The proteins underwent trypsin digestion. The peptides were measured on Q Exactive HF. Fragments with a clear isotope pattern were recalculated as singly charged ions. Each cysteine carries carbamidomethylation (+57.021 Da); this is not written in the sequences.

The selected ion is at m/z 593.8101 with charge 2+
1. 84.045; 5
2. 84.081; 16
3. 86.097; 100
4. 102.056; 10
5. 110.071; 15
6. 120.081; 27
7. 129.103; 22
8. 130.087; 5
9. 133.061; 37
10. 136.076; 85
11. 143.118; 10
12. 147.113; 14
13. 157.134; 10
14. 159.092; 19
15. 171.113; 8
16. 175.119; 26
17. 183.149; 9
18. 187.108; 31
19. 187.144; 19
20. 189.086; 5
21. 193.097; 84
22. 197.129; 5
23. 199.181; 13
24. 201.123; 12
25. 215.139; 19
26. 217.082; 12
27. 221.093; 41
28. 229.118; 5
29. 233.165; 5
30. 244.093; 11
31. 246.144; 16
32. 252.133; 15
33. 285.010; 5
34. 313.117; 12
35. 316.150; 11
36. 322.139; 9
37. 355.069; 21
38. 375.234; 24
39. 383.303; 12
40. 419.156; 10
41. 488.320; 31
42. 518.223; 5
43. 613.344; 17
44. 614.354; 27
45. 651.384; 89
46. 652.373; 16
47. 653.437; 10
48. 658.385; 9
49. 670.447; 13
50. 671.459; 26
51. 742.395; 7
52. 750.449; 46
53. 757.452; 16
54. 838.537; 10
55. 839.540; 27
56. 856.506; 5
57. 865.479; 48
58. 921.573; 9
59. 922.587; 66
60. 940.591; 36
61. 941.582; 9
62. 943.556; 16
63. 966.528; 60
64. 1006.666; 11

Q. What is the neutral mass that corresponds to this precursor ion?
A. 1185.606 Da, found by subtracting 1.00728 from the m/z and multiplying the difference by 2.

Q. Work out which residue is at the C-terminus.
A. Arginine, symbol R.

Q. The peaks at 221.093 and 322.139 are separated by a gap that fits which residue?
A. They sit 101.046 apart, and that matches threonine (T) (residue mass 101.048).

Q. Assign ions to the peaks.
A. 175.119 (y1 +R) | 375.234 (y3 +TV) | 488.320 (y4 +I) | 651.384 (y5 +Y) | 750.449 (y6 +V) | 865.479 (y7 +D) | 966.528 (y8 +T) | 221.093 (b2 +GY) | 322.139 (b3 +T) | 419.156 (b4-H2O) | 518.223 (b5-H2O) | 193.097 (a2) | 187.144 (IT-CO internal) | 189.086 (TD-CO internal) | 197.129 (IT-H2O internal) | 201.123 (TV internal) | 215.139 (IT internal) | 217.082 (TD internal) | 316.150 (TDV internal) | 86.097 (imm L/I) | 136.076 (imm Y)

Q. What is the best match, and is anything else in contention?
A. {"GYTDVYITVR": "almost certain, 99%"}

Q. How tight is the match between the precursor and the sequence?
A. The expected m/z is 593.8088, making the error +2.2 ppm.

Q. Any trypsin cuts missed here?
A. None.

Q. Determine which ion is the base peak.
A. The peak at m/z 86.097 is the ion imm L/I, which here means the immonium ion of leucine or isoleucine.